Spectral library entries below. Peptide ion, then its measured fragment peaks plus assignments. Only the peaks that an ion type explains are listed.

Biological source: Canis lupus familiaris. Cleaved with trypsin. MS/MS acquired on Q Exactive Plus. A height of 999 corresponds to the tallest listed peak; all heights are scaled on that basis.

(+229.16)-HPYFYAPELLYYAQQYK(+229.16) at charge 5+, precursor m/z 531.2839
#1 101.07 / 116 = imm(Q)
#2 120.08 / 155 = imm(F)
#3 136.08 / 999 = imm(Y)
#4 199.11 / 71 = internal PE-CO
#5 227.10 / 212 = internal PE
#6 230.17 / 233 = cleaved tag
#7 299.14 / 110 = internal YY-CO
#8 314.18 / 80 = b3++
#9 327.13 / 54 = internal YY
#10 340.19 / 83 = internal PEL
#11 367.23 / 181 = b1+
#12 376.28 / 411 = y1+
#13 387.71 / 193 = b4++
#14 469.24 / 126 = b5++
#15 504.76 / 165 = b6++
#16 539.34 / 230 = y2+
#17 617.81 / 127 = b8++
#18 627.34 / 67 = b3+
#19 650.37 / 72 = y3-NH3+
#20 667.40 / 80 = y3+
#21 674.35 / 82 = b9++
#22 774.41 / 83 = b4+
#23 937.48 / 66 = b5+
#24 1008.51 / 197 = b6+
Posterior probability: 99%

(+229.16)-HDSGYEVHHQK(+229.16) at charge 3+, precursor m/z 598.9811
#1 110.07 / 999 = imm(H)
#2 230.17 / 774 = cleaved tag
#3 321.20 / 224 = y3++
#4 367.23 / 126 = b1+
#5 376.28 / 290 = y1+
#6 389.73 / 119 = y4++
#7 459.72 / 66 = b6++
#8 482.25 / 104 = b2+
#9 487.31 / 101 = y2-NH3+
#10 504.33 / 321 = y2+
#11 577.79 / 70 = b8++
#12 641.40 / 200 = y3+
#13 918.43 / 198 = b6+
#14 1017.49 / 153 = b7+
Posterior probability: 99%

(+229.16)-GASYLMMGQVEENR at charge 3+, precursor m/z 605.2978
#1 101.07 / 101 = imm(Q)
#2 102.06 / 58 = imm(E)
#3 104.05 / 999 = imm(M)
#4 136.08 / 425 = imm(Y)
#5 158.09 / 98 = y1-NH3+
#6 175.12 / 247 = y1+
#7 186.09 / 183 = internal GQ
#8 189.07 / 53 = internal MG
#9 230.17 / 264 = cleaved tag
#10 272.13 / 122 = y2-NH3+
#11 289.16 / 235 = y2+
#12 317.13 / 91 = internal MGQ
#13 358.23 / 101 = b2+
#14 417.26 / 65 = a3+
#15 418.20 / 170 = y3+
#16 445.26 / 376 = b3+
#17 547.25 / 301 = y4+
#18 580.33 / 302 = a4+
#19 590.31 / 67 = b4-H2O+
#20 608.32 / 939 = b4+
#21 646.32 / 296 = y5+
#22 693.41 / 153 = a5+
#23 721.41 / 928 = b5+
#24 757.34 / 60 = y6-NH3+
#25 774.37 / 75 = y6+
#26 814.37 / 86 = y7-NH3+
#27 831.39 / 503 = y7+
#28 852.45 / 357 = b6+
#29 962.43 / 245 = y8+
#30 1093.48 / 106 = y9+
Posterior probability: 99%